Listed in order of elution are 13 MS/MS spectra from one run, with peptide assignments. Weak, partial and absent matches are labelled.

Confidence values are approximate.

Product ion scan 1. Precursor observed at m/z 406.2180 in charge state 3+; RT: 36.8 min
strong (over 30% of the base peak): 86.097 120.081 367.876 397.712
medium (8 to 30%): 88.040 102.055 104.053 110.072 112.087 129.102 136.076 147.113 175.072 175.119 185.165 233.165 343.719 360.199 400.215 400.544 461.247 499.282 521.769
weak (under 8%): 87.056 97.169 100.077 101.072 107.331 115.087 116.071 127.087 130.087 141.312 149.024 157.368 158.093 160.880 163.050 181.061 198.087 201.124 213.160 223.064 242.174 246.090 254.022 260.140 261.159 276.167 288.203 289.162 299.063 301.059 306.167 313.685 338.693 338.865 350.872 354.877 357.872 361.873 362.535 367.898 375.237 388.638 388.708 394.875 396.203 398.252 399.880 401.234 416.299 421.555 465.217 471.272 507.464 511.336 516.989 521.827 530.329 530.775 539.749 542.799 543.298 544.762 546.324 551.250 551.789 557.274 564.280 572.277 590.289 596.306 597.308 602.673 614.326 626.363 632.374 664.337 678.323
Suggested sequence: IRQLDETANR isolated at M+1 (probable, 90%)
Modifications: none
Chemical formula: C49H86N18O18
Theoretical neutral mass: 1214.6367 Da
Bond coverage: 8 of 9
Ions assigned:
ion	m/z
y1	175.12
y2	289.16
y3	360.20
y4	461.25
y5	590.29
y9^2+	551.79
b3	398.25
b4	511.34
b5	626.36
b5^2+	313.69
y1-NH3	158.09
y5-H2O	572.28
y8-NH3^2+	465.22
b2-NH3^2+	127.09
precursor-H2O^3+	399.88
precursor-NH3^3+	400.22
imm. L/I	86.10
imm. N	87.06
imm. D	88.04
imm. Q	101.07
imm. E	102.06
imm. R-NH3	112.09

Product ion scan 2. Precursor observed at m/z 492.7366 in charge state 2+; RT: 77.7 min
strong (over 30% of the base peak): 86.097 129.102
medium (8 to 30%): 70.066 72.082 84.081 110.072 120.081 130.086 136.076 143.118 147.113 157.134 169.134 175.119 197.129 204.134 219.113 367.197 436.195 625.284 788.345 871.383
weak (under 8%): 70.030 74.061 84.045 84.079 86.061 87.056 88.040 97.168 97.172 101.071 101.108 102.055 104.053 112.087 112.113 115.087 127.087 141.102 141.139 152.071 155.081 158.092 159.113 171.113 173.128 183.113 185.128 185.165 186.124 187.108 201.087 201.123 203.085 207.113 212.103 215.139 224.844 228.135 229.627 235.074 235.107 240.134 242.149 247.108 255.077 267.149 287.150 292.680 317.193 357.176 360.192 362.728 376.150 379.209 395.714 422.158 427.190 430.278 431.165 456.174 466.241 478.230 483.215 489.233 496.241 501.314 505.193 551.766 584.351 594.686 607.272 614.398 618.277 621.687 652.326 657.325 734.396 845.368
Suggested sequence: (+26)-LGYEEYGK (favoured, 80%)
Ions assigned:
ion	m/z
y1	147.11
y2	204.13
y3	367.20
y4	496.24
y5	625.28
y6	788.35
y7	845.37
b2	197.13
b3	360.19
b4	489.23
b5	618.28
y1-H2O	129.10
y1-NH3	130.09
y2-H2O	186.12
y2-NH3	187.11
y4-H2O	478.23
y5-H2O	607.27
a1	112.11
a2	169.13
int YEE	422.16
imm. E-H2O	84.05
imm. K-NH3	84.08
imm. L/I	86.10
imm. K	101.11
imm. E	102.06
imm. Y	136.08

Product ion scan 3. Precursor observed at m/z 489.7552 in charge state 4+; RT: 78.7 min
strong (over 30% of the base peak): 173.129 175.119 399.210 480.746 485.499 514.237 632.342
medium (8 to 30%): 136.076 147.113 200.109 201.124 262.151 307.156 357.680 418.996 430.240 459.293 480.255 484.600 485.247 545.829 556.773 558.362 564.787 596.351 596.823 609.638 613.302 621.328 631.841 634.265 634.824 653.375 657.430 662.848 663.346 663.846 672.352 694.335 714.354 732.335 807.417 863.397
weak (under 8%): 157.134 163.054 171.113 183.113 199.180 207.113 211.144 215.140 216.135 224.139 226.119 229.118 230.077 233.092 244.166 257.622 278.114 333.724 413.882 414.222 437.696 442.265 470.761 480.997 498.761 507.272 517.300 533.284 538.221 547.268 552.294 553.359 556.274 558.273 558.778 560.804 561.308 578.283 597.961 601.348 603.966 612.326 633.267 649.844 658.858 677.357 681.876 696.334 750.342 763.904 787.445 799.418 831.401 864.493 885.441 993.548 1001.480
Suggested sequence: KDNATLRVN(deam)DLTVDHSR isolated at M+1 (favoured, 80%) / KDN(deam)ATLRVNDLTVDHSR isolated at M+1 (outside chance, 10%)
Ions assigned (first sequence):
ion	m/z
y1	175.12
y2	262.15
y3	399.21
y3^2+	200.11
y4	514.24
y4^2+	257.62
y5	613.30
y5^2+	307.16
y6	714.35
y6^2+	357.68
y7^2+	414.22
y13^2+	763.90
y14^2+	799.42
y14^3+	533.28
y16^3+	609.64
b9^2+	507.27
b10^2+	564.79
b11^2+	621.33
b2-H2O	226.12
b9-NH3^2+	498.76
b10-NH3^2+	556.27
b11-H2O^2+	612.33
b12-H2O^2+	662.85
a2	216.14
precursor-NH3^4+	485.25
precursor-NH3^4+ isotope	485.50
b10-NH3^2+ isotope	556.77
b12-H2O^2+ isotope	663.35
b12-H2O^2+ 2nd isotope	663.85

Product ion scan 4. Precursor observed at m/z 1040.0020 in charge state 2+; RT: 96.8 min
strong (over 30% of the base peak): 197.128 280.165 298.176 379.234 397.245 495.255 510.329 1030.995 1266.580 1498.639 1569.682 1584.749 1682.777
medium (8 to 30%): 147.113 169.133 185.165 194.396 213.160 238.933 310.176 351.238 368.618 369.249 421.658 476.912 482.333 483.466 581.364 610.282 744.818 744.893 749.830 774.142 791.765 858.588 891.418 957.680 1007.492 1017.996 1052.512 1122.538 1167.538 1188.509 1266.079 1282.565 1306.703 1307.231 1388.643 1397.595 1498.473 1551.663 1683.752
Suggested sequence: (+26)-VATVIATDDDNRTADGQYK (probable, 90%)
Modifications: an acetaldehyde adduct on the N-terminus
Theoretical neutral mass: 2077.9916 Da
Bond coverage: 13 of 18
Ions assigned:
ion	m/z
y1	147.11
y2	310.18
y4	495.26
y5	610.28
y9	1052.51
y10	1167.54
y11	1282.57
y12	1397.60
y13	1498.64
y13^2+	749.83
y14	1569.68
y16^2+	891.42
b2	197.13
b3	298.18
b4	397.25
b5	510.33
b6	581.36
b15	1584.75
y14-H2O	1551.66
b3-H2O	280.17
b4-H2O	379.23
a2	169.13
a4	369.25
a5	482.33
precursor-H2O^2+	1031.00
int VI-CO	185.17
int VI	213.16

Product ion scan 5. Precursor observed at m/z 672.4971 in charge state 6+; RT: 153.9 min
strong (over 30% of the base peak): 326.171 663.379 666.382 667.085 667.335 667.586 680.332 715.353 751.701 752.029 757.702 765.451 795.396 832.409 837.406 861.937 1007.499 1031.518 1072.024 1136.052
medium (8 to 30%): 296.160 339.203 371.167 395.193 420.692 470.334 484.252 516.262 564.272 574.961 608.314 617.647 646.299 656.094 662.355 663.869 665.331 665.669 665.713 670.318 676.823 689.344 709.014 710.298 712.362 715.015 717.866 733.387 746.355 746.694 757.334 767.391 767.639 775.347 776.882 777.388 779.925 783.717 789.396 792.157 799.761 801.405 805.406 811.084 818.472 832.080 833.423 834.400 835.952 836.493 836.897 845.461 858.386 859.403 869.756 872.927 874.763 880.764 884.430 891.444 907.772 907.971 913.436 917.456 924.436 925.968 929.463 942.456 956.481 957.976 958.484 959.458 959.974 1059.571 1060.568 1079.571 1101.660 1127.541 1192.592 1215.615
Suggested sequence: ELTSSQETVDALNQQIQEYQGLEHAHKEEQFKNR isolated at M+2 (probable, 85%)
Modifications: none
Chemical formula: C171H267N51O62
Theoretical neutral mass: 4026.9308 Da
Bond coverage: 14 of 33
Ions assigned:
ion	m/z
y9	1215.62
y9^2+	608.31
y11^2+	712.36
y12^2+	776.88
y13^2+	833.42
y14^2+	861.94
y14^3+	574.96
y15^2+	925.97
y15^3+	617.65
y16^2+	1007.50
y17^2+	1072.02
y17^3+	715.02
y18^2+	1136.05
y18^3+	757.70
y19^2+	1192.59
y19^3+	795.40
y21^3+	880.76
y23^3+	956.48
b6	646.30
b7	775.35
y15-NH3^2+	917.46
y18-NH3^2+	1127.54
b3-H2O	326.17
b7-H2O	757.33
b8-H2O	858.39
int NQQ	371.17
int LNQQ	484.25
y17^3+ isotope	715.35
y12^2+ isotope	777.39

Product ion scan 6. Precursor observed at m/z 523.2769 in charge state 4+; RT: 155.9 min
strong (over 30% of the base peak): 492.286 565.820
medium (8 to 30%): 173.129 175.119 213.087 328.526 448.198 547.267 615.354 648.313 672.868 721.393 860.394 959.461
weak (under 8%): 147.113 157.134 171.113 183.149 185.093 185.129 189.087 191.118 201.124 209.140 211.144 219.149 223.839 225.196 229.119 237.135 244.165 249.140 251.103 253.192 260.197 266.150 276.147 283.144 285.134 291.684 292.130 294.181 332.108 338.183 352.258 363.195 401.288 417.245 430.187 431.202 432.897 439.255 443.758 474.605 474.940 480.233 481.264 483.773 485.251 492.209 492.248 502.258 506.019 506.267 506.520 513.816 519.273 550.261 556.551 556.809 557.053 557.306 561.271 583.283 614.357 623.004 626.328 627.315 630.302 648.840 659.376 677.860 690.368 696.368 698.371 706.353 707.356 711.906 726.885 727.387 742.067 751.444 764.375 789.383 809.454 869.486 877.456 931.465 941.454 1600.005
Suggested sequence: YFHVTPDVFPAREEIIR isolated at M+1 (secure, 99%)
Modifications: none
Chemical formula: C98H145N25O26
Theoretical neutral mass: 2088.0793 Da
Bond coverage: 11 of 16
Ions assigned:
ion	m/z
y1	175.12
y3	401.29
y5	659.38
y7^2+	443.76
y8^2+	492.29
y8^3+	328.53
y9^2+	565.82
y10^2+	615.35
y11^2+	672.87
y12^2+	721.39
y12^3+	481.26
b3	448.20
b4	547.27
b5	648.31
b7	860.39
b8	959.46
b8^2+	480.23
y7-NH3	869.49
y8-NH3^2+	483.77
y9-H2O^2+	556.81
y9-NH3^2+	557.31
b3-H2O	430.19
b5-H2O	630.30
b8-H2O	941.45
b12-NH3^2+	707.36
a2	283.14
a4	519.27
a8	931.47
int VT-CO	173.13
int PD-CO	185.09
int VT	201.12
int HV-CO	209.14
int PD	213.09
int HV	237.14
int FH	285.13
int HVT	338.18
int FHVT	485.25
int PAREE	583.28
int PDVFPA	627.32
int PAREEI	696.37

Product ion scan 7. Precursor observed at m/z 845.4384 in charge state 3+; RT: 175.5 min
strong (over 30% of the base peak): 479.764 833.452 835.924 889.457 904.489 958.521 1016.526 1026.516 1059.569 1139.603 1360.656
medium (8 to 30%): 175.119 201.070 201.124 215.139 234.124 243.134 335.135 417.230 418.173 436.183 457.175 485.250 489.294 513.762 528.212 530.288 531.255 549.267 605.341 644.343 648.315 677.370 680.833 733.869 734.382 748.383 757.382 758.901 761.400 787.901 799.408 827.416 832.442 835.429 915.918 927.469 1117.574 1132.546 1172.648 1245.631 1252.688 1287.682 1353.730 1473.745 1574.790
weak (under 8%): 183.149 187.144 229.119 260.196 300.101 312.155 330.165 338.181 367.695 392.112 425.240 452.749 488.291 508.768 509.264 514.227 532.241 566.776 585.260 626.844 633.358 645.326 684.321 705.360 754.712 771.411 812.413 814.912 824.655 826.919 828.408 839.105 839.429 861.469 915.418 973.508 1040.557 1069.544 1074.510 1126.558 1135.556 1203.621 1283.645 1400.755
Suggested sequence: RTLAYEVAC(nem)LDITPLDETQKK isolated at M+2 (secure, 99%)
Modifications: N-ethylmaleimide on C9
Chemical formula: C111H182N28O37S
Theoretical neutral mass: 2531.2941 Da
Bond coverage: 12 of 20
Ions assigned:
ion	m/z
y5	633.36
y6	748.38
y7	861.47
y8	958.52
y8^2+	479.76
y9	1059.57
y9^2+	530.29
y10	1172.65
y11	1287.68
y11^2+	644.34
y12	1400.76
y13^2+	814.91
b5	605.34
b6	734.38
b6^2+	367.70
b7	833.45
b7^2+	417.23
b8	904.49
b8^2+	452.75
b9	1132.55
b9^2+	566.78
b10	1245.63
b11	1360.66
b11^2+	680.83
b12	1473.75
b13	1574.79
b13^2+	787.90
b14-H2O^2+	827.42
precursor-NH3^3+	839.11
int DIT-H2O	312.16
int DIT	330.17
int C(nem)LD	457.18
int EVAC(nem)	528.21
int PLDETQ	684.32

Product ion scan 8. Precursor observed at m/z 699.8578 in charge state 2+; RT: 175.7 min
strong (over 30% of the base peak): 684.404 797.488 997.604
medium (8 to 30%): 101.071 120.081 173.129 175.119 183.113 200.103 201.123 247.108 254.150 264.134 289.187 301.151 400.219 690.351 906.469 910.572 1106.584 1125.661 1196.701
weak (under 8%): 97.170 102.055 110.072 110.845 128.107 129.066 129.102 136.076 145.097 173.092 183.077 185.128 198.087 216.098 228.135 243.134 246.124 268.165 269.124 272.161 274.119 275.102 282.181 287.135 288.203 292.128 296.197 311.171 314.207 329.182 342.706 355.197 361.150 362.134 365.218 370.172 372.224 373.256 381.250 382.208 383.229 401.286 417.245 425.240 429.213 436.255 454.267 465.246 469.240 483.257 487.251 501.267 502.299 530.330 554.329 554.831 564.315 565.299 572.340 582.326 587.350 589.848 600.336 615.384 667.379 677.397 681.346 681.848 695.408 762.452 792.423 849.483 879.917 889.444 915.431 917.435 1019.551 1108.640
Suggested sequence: QYSLNDFELIR isolated at M+1 (secure, 99%)
Modifications: none
Chemical formula: C63H96N16O20
Theoretical neutral mass: 1396.6987 Da
Bond coverage: 9 of 10
Ions assigned:
ion	m/z
y1	175.12
y2	288.20
y3	401.29
y4	530.33
y5	677.40
y6	792.42
y7	906.47
y8	1019.55
y9	1106.58
b2	292.13
y7-NH3	889.44
b2-H2O	274.12
b2-NH3	275.10
b3-H2O	361.15
b3-NH3	362.13
a1	101.07
a2	264.13
precursor-H2O^2+	690.35
imm. E	102.06
imm. F	120.08
imm. Y	136.08

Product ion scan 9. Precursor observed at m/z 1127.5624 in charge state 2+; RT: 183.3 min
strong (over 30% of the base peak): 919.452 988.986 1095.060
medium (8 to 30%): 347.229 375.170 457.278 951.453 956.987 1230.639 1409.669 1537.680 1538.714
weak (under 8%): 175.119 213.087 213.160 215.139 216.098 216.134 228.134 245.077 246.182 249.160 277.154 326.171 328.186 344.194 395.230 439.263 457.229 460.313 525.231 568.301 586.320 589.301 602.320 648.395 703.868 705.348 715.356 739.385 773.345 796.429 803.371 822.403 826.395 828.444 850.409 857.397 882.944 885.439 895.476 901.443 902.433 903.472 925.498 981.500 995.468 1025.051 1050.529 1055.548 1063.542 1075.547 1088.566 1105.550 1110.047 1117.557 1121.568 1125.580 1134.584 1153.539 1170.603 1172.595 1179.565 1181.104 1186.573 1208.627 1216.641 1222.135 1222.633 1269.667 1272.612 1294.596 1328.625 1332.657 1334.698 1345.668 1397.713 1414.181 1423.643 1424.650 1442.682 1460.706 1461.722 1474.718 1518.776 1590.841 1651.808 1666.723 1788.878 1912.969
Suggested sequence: YLPDLLEHM(ox)AENYSTLTVK isolated at M+1 (secure, 99%)
Modifications: oxidation on M9
Chemical formula: C101H157N23O33S
Theoretical neutral mass: 2252.1035 Da
Bond coverage: 13 of 18
Ions assigned:
ion	m/z
y2	246.18
y3	347.23
y4	460.31
y6	648.40
y8	925.50
y10	1125.58
y11	1272.61
y12	1409.67
y12^2+	705.35
y13	1538.71
y14	1651.81
y14^2+	826.40
y15^2+	882.94
y17^2+	988.99
b2	277.15
b5	602.32
b8	981.50
b11	1328.63
b12	1442.68
b13^2+	803.37
y12-CH4SO	1345.67
y13-CH4SO	1474.72
y17-CH4SO	1912.97
y17-CH4SO^2+	956.99
b12-H2O	1424.65
b17-H2O^2+	995.47
a2	249.16
precursor-CH4SO^2+	1095.06
int LPD	326.17
int PDLLE	568.30

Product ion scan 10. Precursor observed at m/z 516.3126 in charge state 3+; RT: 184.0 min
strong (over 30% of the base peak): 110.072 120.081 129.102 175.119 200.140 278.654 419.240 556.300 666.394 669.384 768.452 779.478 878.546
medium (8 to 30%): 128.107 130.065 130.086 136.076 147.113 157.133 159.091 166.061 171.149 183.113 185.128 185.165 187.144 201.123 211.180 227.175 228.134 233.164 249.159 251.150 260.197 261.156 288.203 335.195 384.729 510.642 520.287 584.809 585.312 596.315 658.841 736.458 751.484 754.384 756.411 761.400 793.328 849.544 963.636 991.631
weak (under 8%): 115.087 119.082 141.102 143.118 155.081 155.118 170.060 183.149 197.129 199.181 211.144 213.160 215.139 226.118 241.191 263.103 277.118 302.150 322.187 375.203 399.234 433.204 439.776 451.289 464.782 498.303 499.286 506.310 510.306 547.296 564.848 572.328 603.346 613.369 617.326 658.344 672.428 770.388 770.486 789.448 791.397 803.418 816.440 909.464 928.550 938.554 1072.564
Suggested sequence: (ac)-SRLPLGIVIHPFR (uncertain, 45%)
Ions assigned:
ion	m/z
y1	175.12
y2	322.19
y3	419.24
y4	556.30
y4^2+	278.65
y5	669.38
y5^2+	335.20
y6	768.45
y6^2+	384.73
y8	938.55
b3	399.23
b6	666.39
b7	779.48
b8	878.55
b8^2+	439.78
b9	991.63
b10^2+	564.85
b11^2+	613.37
a7	751.48
a9	963.64
precursor-H2O^3+	510.31
precursor-NH3^3+	510.64
int LP-CO	183.15
int IV-CO	185.17
int LP	211.14
int IV	213.16
int IH	251.15
imm. H	110.07
imm. F	120.08

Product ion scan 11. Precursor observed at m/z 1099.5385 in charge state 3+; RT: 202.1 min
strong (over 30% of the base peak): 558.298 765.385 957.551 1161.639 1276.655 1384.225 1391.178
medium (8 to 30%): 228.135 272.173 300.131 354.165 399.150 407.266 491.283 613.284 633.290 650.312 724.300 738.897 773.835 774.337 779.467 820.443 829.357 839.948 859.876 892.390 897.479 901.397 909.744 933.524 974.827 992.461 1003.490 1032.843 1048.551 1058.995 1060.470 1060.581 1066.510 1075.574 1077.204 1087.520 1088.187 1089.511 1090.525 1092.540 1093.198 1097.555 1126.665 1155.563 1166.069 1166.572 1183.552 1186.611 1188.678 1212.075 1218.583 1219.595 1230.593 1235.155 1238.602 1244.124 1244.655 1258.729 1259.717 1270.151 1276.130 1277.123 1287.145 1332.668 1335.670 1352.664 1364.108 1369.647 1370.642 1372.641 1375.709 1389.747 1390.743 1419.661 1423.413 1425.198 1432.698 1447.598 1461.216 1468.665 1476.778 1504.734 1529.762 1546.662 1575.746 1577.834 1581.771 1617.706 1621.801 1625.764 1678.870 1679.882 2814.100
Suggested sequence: NSSSAFEIEHSEEVATTSLDLDLSEISKEK isolated at M+1 (probable, 90%)
Modifications: none
Chemical formula: C139H223N35O57
Theoretical neutral mass: 3294.5627 Da
Bond coverage: 17 of 29
Ions assigned:
ion	m/z
y4	491.28
y7	820.44
y8	933.52
y9	1048.55
y10	1161.64
y11	1276.66
y12	1389.75
y13	1476.78
y13^2+	738.90
y14	1577.83
y15	1678.87
y15^2+	839.95
y20^2+	1097.56
y21^2+	1166.07
y22^2+	1230.59
y23^2+	1287.15
y25^2+	1425.20
b13	1447.60
b13^2+	724.30
b14	1546.66
b14^2+	773.84
b15	1617.71
b16^2+	859.88
b17-H2O^2+	901.40
precursor-H2O^3+	1093.20
b14^2+ isotope	774.34
y21^2+ isotope	1166.57
y12 isotope	1390.74
y15 isotope	1679.88

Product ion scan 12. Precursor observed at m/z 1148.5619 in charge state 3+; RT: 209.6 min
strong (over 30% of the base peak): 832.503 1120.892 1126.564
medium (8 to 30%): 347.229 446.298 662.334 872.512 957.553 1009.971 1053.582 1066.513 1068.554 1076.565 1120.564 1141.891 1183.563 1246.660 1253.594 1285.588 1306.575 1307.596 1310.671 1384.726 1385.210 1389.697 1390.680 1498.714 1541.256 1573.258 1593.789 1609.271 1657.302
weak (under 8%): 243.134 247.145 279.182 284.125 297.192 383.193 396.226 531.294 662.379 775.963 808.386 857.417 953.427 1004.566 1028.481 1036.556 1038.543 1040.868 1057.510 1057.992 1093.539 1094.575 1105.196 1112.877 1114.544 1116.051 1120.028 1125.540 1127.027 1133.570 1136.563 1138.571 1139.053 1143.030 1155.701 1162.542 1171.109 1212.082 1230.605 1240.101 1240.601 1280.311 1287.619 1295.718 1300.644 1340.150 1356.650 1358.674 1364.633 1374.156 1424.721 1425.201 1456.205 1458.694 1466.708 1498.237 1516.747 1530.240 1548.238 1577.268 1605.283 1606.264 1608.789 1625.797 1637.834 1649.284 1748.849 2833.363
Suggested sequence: KPASFMTSIC(nem)DERGQELIYAGM(ox)PISEVLSK isolated at M+2 (secure, 99%)
Modifications: N-ethylmaleimide on C10 and oxidation on M22
Chemical formula: C150H241N37O49S3
Theoretical neutral mass: 3440.6666 Da
Bond coverage: 17 of 29
Ions assigned:
ion	m/z
y3	347.23
y4	446.30
y6	662.38
y8	872.51
y10	1076.57
y12	1310.67
y19^2+	1068.55
y21^2+	1240.10
y23^2+	1340.15
y25^2+	1456.21
y27^2+	1573.26
y28^2+	1608.79
y29^2+	1657.30
y29^3+	1105.20
b3	297.19
b5	531.29
b6	662.33
b11	1306.58
b16^2+	953.43
b17^2+	1009.97
b18^2+	1066.51
b20^2+	1183.56
b21^2+	1212.08
b22^2+	1285.59
b24^2+	1390.68
b26^2+	1498.71
b27^2+	1548.24
y19-CH4SO^2+	1036.56
y22-H2O^2+	1287.62
y27-CH4SO^2+	1541.26
b3-H2O	279.18
b18-H2O^2+	1057.51
b18-NH3^2+	1057.99
b19-H2O^2+	1139.05
precursor-CH4SO^3+	1126.56
precursor-H2O^3+	1141.89
y21^2+ isotope	1240.60

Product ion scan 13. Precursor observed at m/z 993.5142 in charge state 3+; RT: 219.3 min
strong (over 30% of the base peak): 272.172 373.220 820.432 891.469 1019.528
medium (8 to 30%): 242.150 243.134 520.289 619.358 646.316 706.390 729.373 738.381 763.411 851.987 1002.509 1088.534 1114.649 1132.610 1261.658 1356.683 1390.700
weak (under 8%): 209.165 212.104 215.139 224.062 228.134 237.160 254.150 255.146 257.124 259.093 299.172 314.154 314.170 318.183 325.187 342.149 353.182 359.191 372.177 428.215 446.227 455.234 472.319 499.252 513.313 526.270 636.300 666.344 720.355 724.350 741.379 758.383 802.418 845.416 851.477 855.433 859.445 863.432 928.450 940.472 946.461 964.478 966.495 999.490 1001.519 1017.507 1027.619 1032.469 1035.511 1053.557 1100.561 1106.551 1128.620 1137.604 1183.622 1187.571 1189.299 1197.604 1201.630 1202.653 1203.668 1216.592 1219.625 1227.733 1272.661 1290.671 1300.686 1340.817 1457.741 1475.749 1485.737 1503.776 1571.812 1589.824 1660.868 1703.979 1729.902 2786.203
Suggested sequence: GTLSSW(kyn)GGLTAALANALEELQAGGSVFTPR (probable, 90%)
Modifications: oxidation to kynurenine on W6
Chemical formula: C130H208N36O44
Theoretical neutral mass: 2977.5145 Da
Bond coverage: 22 of 29
Ions assigned:
ion	m/z
y2	272.17
y3	373.22
y4	520.29
y5	619.36
y6	706.39
y7	763.41
y8	820.43
y9	891.47
y10	1019.53
y11	1132.61
y12	1261.66
y13	1390.70
y14	1503.78
b4	359.19
b5	446.23
b6	636.30
b9	863.43
b10	964.48
b11	1035.51
b12	1106.55
b13	1219.63
b14	1290.67
b16	1475.75
y2-NH3	255.15
y8-H2O	802.42
y10-H2O	1001.52
y10-NH3	1002.51
b3-H2O	254.15
b5-H2O	428.22
b9-H2O	845.42
b10-H2O	946.46
b11-H2O	1017.51
b12-H2O	1088.53
b13-H2O	1201.63
b14-H2O	1272.66
b16-H2O	1457.74
b17-NH3	1571.81
int TL	215.14
int GGL	228.13
int LQ	242.15
int LE	243.13
int ANA	257.12
int EE	259.09
int LAN	299.17
int ALE	314.17
int LEE	372.18

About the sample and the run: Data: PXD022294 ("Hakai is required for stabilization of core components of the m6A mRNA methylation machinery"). The specimen is from Drosophila melanogaster. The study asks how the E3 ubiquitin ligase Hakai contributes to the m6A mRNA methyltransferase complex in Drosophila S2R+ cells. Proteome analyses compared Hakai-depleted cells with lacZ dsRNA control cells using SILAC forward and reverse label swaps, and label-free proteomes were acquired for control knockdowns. Conditions of this sample: strain: S2R+; material: cells; genotype: control knockdown (lacZ dsRNA). The proteins underwent trypsin digestion. Instrument: Q Exactive Plus, HCD.